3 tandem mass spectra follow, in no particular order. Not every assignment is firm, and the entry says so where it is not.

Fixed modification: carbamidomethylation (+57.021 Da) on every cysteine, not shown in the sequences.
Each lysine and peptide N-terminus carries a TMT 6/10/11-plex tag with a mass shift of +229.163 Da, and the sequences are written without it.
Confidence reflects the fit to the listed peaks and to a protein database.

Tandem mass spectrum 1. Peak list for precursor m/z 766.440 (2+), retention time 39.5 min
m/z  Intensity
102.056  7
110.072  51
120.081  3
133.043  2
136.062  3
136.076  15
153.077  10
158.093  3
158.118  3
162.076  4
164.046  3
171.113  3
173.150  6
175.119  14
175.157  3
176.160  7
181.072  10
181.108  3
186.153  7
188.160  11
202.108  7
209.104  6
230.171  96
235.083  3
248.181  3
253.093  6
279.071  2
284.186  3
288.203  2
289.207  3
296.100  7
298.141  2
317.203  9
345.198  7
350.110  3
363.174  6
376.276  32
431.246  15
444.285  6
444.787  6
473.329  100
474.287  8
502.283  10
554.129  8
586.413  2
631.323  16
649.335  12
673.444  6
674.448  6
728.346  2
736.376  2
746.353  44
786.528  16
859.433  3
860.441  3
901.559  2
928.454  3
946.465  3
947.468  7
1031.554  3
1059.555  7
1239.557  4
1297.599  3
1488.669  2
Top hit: SNAEN[Deamidated]ISIPK (prob. 99%)
Modified residues: deamidation on N5; Monoisotopic mass: 1530.8659 Da
Explained peaks: 102.056 E immonium; 230.171 tag ion; 289.207 a_1; 317.203 b_1; 376.276 y_1; 431.246 b_2; 473.329 y_2; 474.287 a_3; 502.283 b_3; 586.413 y_3; 631.323 b_4; 673.444 y_4; 728.346 b_5-H2O; 746.353 b_5; 786.528 y_5; 859.433 b_6; 860.441 b_6 isotope; 901.559 y_6; 928.454 b_7-H2O; 946.465 b_7; 1031.554 a_8; 1059.555 b_8

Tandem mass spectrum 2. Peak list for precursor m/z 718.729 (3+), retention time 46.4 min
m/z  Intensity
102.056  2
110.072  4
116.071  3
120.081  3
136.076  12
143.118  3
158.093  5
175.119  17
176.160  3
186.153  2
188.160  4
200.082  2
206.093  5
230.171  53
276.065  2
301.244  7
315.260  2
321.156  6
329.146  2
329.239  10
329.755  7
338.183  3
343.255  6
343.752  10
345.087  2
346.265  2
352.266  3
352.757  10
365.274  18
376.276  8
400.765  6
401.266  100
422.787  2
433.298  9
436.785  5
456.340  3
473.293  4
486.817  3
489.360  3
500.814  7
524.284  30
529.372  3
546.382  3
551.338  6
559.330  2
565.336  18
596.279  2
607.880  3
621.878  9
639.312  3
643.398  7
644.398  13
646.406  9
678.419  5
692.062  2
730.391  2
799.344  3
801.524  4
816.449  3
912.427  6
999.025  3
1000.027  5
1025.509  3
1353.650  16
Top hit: VKN[Deamidated]AQEILCDSVYR (prob. 99%)
Modified residues: deamidation on N3; Monoisotopic mass: 2153.1556 Da
Explained peaks: 102.056 E immonium; 136.076 Y immonium; 158.093 y_1-NH3; 175.119 y_1; 230.171 tag ion; 276.065 CD internal; 301.244 a_1; 321.156 y_2-NH3; 329.146 AQE internal; 329.239 b_1; 338.183 y_2; 343.752 b_2++; 401.266 b_3++; 436.785 b_4++; 473.293 KN[Deamidated] internal; 500.814 b_5++; 524.284 y_4; 565.336 b_6++; 621.878 b_7++; 639.312 y_5; 678.419 b_8++; 799.344 y_6; 801.524 b_3; 912.427 y_7; 1025.509 y_8; 1353.650 y_11

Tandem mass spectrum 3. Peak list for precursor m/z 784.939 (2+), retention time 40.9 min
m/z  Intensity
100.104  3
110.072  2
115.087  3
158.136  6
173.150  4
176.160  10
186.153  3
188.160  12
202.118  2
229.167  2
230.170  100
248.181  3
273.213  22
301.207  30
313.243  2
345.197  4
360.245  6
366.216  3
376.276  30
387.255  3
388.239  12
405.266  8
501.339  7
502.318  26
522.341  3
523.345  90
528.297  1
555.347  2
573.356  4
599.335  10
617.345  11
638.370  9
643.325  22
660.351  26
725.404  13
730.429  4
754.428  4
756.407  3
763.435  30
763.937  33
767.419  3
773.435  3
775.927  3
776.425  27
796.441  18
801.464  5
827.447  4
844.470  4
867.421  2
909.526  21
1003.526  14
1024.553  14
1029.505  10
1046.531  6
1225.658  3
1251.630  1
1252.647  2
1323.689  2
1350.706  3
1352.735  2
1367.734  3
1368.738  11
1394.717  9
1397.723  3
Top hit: ASR[Deamidated]DIASDFK (prob. 80%)
Explained peaks: 230.170 tag ion; 273.213 a_1; 301.207 b_1; 360.245 a_2; 376.276 y_1; 388.239 b_2; 523.345 y_2; 528.297 b_3-NH3; 638.370 y_3; 643.325 b_4-NH3; 660.351 b_4; 725.404 y_4; 756.407 b_5-NH3; 773.435 b_5; 775.927 precursor-H2O++; 776.425 precursor-NH3++; 796.441 y_5; 827.447 b_6-NH3; 844.470 b_6; 909.526 y_6; 1024.553 y_7; 1029.505 b_8-NH3; 1046.531 b_8

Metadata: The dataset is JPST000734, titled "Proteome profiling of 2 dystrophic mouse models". The sample derives from Mus musculus. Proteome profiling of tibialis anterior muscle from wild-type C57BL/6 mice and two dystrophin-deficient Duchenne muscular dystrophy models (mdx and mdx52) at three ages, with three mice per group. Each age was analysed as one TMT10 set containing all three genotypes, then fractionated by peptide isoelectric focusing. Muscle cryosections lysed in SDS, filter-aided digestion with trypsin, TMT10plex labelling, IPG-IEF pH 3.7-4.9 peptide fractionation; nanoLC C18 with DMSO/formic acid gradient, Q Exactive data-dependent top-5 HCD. Digest: trypsin. Mass spectrometer: Q Exactive. Fragmentation method: HCD.